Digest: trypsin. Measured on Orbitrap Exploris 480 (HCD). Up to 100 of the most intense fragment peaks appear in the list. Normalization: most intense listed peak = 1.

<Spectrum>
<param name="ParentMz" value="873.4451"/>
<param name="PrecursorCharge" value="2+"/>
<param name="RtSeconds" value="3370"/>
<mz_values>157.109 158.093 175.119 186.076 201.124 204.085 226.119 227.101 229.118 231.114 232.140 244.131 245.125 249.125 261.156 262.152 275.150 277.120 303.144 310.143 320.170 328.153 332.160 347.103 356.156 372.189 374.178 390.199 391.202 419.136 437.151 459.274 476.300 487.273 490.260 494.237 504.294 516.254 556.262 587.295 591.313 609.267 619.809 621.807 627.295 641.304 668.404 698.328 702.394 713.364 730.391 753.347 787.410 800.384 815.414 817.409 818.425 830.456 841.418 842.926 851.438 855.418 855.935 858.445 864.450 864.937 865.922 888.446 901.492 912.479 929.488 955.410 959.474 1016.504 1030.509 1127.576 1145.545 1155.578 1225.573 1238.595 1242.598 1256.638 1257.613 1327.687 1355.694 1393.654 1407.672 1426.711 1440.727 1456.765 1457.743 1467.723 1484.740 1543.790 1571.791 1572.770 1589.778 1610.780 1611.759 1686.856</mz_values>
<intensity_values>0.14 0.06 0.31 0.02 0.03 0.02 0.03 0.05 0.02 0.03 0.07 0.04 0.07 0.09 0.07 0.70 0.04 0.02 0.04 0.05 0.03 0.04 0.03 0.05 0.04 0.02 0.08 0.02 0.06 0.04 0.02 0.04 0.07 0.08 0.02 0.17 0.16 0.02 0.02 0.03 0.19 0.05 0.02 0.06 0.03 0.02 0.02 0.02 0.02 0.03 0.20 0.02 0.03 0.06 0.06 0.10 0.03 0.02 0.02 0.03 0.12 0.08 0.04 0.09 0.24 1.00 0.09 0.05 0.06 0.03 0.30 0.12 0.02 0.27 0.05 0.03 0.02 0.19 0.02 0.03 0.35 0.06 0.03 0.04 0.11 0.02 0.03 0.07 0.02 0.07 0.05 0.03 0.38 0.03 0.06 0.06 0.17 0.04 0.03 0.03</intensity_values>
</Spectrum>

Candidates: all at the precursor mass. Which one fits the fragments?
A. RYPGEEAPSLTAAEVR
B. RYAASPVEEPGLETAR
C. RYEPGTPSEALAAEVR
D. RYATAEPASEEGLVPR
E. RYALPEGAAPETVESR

E
Totals of matched b and y ions: 6 for A, 7 for B, 5 for C, 7 for D and 25 for E.

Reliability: secure
Assigned peaks: y1-H2O = 157.109, y1-NH3 = 158.093, y1 = 175.119, int. TV = 201.124, int. PE = 227.101, int. VE = 229.118, y2-NH3 = 245.125, y2 = 262.152, b2-NH3 = 303.144, int. PET-H2O = 310.143, b2 = 320.170, int. PET = 328.153, b3-NH3 = 374.178, b3 = 391.202, a4 = 476.300, b4-NH3 = 487.273, y4 = 490.260, b4 = 504.294, int. PETVE = 556.262, y5 = 591.313, b12-H2O++ = 619.809, y12++ = 621.807, a6 = 702.394, b6-NH3 = 713.364, b6 = 730.391, b7 = 787.410, y7-NH3 = 800.384, y7 = 817.409, a8 = 830.456, b8-NH3 = 841.418, b8 = 858.445, precursor-H2O++ = 864.450, precursor-NH3++ = 864.937, y8 = 888.446, a9 = 901.492, b9 = 929.488, y9 = 959.474, y10 = 1016.504, y11 = 1145.545, b11 = 1155.578, y12-NH3 = 1225.573, y12 = 1242.598, b12 = 1256.638, b13 = 1355.694, y14 = 1426.711, b14-NH3 = 1467.723, b14 = 1484.740, b15 = 1571.791, y15-NH3 = 1572.770, y15 = 1589.778